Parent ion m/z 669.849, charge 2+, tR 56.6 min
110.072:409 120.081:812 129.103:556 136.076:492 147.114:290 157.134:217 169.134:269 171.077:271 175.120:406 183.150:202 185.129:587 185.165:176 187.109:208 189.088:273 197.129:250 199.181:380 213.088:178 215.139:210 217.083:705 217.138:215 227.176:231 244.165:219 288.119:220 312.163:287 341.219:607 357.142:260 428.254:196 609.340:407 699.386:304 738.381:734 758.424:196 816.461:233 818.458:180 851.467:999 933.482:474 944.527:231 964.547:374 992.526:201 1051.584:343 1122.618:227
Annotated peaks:
m/z 175.12: y1
m/z 609.34: y5
m/z 738.38: y6
m/z 851.47: y7
m/z 964.55: y8
m/z 1051.58: y9
m/z 288.12: b3
m/z 357.14: b4-H2O
m/z 120.08: imm F
Proposed sequence: ADTSLLESTVFR
Confidence: medium

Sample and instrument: The proteins had been digested by trypsin. Frag. method: HCD.